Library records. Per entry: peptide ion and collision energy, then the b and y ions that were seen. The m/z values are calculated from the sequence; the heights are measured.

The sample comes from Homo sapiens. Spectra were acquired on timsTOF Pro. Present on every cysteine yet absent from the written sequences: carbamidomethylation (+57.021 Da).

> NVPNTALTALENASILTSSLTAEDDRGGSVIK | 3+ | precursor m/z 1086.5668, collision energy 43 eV
peak 526.262 579 = b5
peak 710.383 719 = b7
peak 716.441 587 = y7
peak 767.889 735 = y15²⁺
peak 811.431 446 = b8
peak 831.468 760 = y8
peak 882.468 455 = b9
peak 1010.531 1000 = y20²⁺
peak 1124.595 521 = b11
peak 1132.074 223 = y22²⁺
peak 1224.135 554 = y24²⁺
peak 1274.659 611 = y25²⁺
peak 1366.719 413 = y27²⁺

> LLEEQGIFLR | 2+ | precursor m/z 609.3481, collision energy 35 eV
peak 227.175 564 = b2
peak 435.271 638 = y3
peak 605.377 396 = y5
peak 733.436 67 = y6
peak 862.478 530 = y7
peak 991.521 1000 = y8
peak 1104.605 289 = y9

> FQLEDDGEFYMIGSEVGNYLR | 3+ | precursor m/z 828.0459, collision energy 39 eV
peak 276.134 652 = b2
peak 389.218 992 = b3
peak 518.261 600 = b4
peak 565.309 452 = y4
peak 622.331 635 = y5
peak 721.399 1000 = y6
peak 805.336 531 = b7
peak 850.442 461 = y7
peak 934.379 270 = b8
peak 937.474 504 = y8
peak 994.495 748 = y9
peak 1047.460 617 = y18²⁺
peak 1081.447 487 = b9
peak 1107.579 461 = y10
peak 1238.620 417 = y11
peak 1244.511 583 = b10
peak 1375.551 844 = b11
peak 1401.683 800 = y12

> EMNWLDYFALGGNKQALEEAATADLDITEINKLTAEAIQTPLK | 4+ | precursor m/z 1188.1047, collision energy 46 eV
peak 375.133 610 = b3
peak 458.297 596 = y4
peak 561.213 478 = b4
peak 586.356 74 = y5
peak 770.477 338 = y7
peak 789.324 787 = b6
peak 976.472 537 = b17²⁺
peak 1040.994 265 = b18²⁺
peak 1105.515 537 = b19²⁺
peak 1113.615 566 = y20²⁺
peak 1141.033 662 = b20²⁺
peak 1149.134 500 = y21²⁺
peak 1170.492 493 = b9
peak 1184.688 74 = y11
peak 1199.657 463 = y22²⁺
peak 1227.076 434 = b22²⁺
peak 1235.176 1000 = y23²⁺
peak 1270.695 331 = y24²⁺
peak 1340.598 331 = b11

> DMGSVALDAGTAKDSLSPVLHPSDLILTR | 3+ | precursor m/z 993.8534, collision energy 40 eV
peak 391.128 547 = b4
peak 502.335 1000 = y4
peak 561.234 336 = b6
peak 615.419 496 = y5
peak 680.901 445 = y12²⁺
peak 789.345 387 = b8
peak 824.475 489 = y15²⁺
peak 860.382 584 = b9
peak 908.443 584 = b19²⁺
peak 914.531 547 = y8
peak 981.555 686 = y18²⁺
peak 1033.515 752 = b21²⁺
peak 1051.589 204 = y9
peak 1060.589 73 = y20²⁺
peak 1153.621 496 = y22²⁺
peak 1263.742 299 = y11

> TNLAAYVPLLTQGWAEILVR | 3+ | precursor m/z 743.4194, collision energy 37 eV
peak 387.271 204 = y3
peak 471.256 861 = b5
peak 629.398 546 = y5
peak 634.320 435 = b6
peak 643.367 935 = y11²⁺
peak 700.435 611 = y6
peak 733.388 648 = b7
peak 748.435 1000 = y13²⁺
peak 830.441 852 = b8
peak 943.525 472 = b9
peak 943.536 907 = y8
peak 1071.595 593 = y9
peak 1172.642 611 = y10

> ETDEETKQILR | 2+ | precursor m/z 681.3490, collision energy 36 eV
peak 231.098 673 = b2
peak 475.167 738 = b4
peak 529.346 991 = y4
peak 657.441 561 = y5
peak 758.488 542 = y6
peak 887.531 776 = y7
peak 1016.573 1000 = y8
peak 1131.600 589 = y9

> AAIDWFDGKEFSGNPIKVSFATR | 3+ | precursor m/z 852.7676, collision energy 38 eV
peak 509.806 716 = y9²⁺
peak 581.304 477 = y5
peak 638.854 670 = y12²⁺
peak 680.373 159 = y6
peak 808.468 750 = y7
peak 921.552 534 = y8
peak 926.981 1000 = y17²⁺
peak 988.499 795 = b18²⁺
peak 1000.515 489 = y18²⁺
peak 1004.484 102 = b9
peak 1093.555 500 = y19²⁺

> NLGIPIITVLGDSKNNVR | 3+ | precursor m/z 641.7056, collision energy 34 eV
peak 285.156 1000 = b3
peak 359.204 975 = y6²⁺
peak 398.240 620 = b4
peak 501.770 967 = y9²⁺
peak 502.273 669 = y4
peak 601.828 950 = y11²⁺
peak 630.368 380 = y5
peak 658.370 645 = y12²⁺
peak 717.400 545 = y6
peak 763.438 703 = y14²⁺
peak 832.427 884 = y7
peak 848.491 810 = y16²⁺
peak 889.449 818 = y8
peak 1002.533 611 = y9
peak 1101.601 306 = y10
peak 1202.649 504 = y11
peak 1315.733 512 = y12

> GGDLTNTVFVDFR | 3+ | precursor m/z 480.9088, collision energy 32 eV
peak 230.077 1000 = b3
peak 322.187 866 = y2
peak 437.214 581 = y3
peak 499.259 956 = y8²⁺
peak 536.283 634 = y4
peak 782.420 571 = y6
peak 997.510 268 = y8